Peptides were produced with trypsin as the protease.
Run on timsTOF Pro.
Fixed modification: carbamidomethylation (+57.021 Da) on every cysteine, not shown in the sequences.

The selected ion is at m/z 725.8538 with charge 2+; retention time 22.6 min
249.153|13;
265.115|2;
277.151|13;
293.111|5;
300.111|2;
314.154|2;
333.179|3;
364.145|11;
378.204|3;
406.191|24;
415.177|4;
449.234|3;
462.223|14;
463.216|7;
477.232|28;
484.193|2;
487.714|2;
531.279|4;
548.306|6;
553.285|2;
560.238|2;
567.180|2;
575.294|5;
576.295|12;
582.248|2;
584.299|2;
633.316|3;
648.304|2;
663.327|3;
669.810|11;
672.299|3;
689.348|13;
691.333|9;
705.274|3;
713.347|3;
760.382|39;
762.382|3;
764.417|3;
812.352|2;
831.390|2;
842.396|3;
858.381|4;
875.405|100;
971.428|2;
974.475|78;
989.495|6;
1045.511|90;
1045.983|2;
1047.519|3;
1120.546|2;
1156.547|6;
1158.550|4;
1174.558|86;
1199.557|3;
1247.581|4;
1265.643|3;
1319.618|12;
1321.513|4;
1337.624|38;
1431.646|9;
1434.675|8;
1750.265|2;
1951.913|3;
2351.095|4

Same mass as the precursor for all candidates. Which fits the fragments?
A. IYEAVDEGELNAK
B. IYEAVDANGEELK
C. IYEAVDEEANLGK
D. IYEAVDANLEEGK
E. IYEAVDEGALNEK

Choice D, IYEAVDANLEEGK.

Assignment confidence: very strong, 99%
Ions assigned: 875.405 -> y8, 1045.511 -> y10, 1174.558 -> y11, 974.475 -> y9, 760.382 -> y7, 1337.624 -> y12, 477.232 -> b4, 406.191 -> b3, 462.223 -> y4, 689.348 -> y6, 277.151 -> b2, 1319.618 -> y12-18, 576.295 -> b5, 691.333 -> b6, 463.216 -> int YEAV, 548.306 -> a5, 1156.547 -> y11-18, 989.495 -> b9, 293.111 -> int YE, 575.294 -> y5, 858.381 -> y8-17, 1247.581 -> b11, 762.382 -> b7, 333.179 -> y3, 378.204 -> a3